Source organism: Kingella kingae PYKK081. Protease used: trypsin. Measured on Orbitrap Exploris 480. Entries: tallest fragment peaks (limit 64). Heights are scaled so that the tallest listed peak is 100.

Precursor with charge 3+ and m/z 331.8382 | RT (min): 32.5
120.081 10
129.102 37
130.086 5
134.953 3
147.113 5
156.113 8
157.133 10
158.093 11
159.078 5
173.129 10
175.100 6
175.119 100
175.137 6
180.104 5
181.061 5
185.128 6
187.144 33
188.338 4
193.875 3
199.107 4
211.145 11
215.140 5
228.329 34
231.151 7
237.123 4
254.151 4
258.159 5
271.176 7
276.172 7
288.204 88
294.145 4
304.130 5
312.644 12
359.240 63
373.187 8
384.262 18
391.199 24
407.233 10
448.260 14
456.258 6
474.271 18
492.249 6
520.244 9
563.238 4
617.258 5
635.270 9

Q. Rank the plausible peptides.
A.
1. KFDEDAIR	very high, 99%

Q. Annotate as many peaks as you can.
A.
immonium F	120.081
internal AI-CO	157.133
y1-NH3	158.093
y1	175.119
internal AI	185.128
b2-H2O	258.159
y2-NH3	271.176
b2	276.172
y2	288.204
y3	359.240
b3-H2O	373.187
b3	391.199
y4-H2O	456.258
y4	474.271
a4	492.249
b4	520.244
b5-H2O	617.258
b5	635.270

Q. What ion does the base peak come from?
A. The peak at m/z 175.119 belongs to y1, i.e. the last residue (R), charge 1+.